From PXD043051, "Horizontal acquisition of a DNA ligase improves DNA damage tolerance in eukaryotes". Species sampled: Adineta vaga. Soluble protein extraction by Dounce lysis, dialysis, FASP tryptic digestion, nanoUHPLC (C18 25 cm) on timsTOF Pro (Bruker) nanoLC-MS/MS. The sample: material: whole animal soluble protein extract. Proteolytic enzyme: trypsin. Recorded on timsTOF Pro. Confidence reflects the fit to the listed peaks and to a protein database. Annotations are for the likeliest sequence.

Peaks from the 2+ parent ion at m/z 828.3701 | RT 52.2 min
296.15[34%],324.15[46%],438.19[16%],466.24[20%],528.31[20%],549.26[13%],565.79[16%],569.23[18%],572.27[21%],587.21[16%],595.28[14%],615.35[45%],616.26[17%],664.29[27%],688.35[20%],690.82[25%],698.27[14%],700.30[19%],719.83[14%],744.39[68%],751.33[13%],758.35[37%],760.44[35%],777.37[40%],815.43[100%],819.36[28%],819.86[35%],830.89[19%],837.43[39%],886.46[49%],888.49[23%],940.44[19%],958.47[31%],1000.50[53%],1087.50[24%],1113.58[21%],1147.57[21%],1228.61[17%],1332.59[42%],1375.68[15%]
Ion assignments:
466.24 → y4
595.28 → y5
758.35 → y6
958.47 → y8
1087.50 → y9
1332.59 → y11
324.15 → b2
438.19 → b3
569.23 → b4
698.27 → b5
751.33 → y12-17^2
296.15 → a2
819.36 → precursor-18^2
819.86 → precursor-17^2
Peptide matches:
- HWNMESIYEYGAR [confident, 99%]
Mods: none; Elemental formula: C74H102N20O22S; Calculated monoisotopic mass: 1654.7198 Da; Precursor mass error: +3.5 ppm; Explained intensity: 33%; Backbone bonds with an ion: 7 of 12; Neutral mass: 1654.726 Da; Stretches of unproven order: H1-W2, S6-I7, Y10-R13